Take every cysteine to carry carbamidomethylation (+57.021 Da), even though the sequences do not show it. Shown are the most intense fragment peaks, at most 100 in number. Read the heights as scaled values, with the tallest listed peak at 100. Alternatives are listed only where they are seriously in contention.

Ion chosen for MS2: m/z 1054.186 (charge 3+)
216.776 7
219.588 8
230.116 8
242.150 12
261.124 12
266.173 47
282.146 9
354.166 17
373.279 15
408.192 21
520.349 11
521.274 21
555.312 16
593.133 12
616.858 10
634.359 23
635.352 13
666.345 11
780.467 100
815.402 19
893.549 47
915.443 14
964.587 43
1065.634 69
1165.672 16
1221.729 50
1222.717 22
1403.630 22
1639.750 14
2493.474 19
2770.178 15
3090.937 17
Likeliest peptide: QIEALECAYDNLCQTEGVTALPYFLIK selected as M+1 (good, 90%)
Mods: only the fixed ones; From protein: Ubiquitin-like modifier-activating enzyme ATG7 (ATG7, O95352); Measured neutral mass: 3159.536 Da (M+1 peak); Order not shown by the fragments: Q1-I2, E3-L5, E6-E16, G17-V18, P22-Y23, L25-K27
Marked peaks: 780.467 = y6, 1065.634 = y9, 1221.729 = y11, 893.549 = y7, 964.587 = y8, 634.359 = internal PYFLI, 408.192 = internal PYF, 521.274 = internal LPYF, 354.166 = b3-NH3, 555.312 = b5, 373.279 = y3, 261.124 = internal PY, 242.150 = b2, 666.345 = b6-H2O, 520.349 = y4, 230.116 = internal QT

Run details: The sample was taken from Homo sapiens. Recorded for this sample: material: extracellular vesicles from monocyte-derived macrophages. Enzymatic digestion was performed using trypsin. The peptide ions were fragmented by HCD.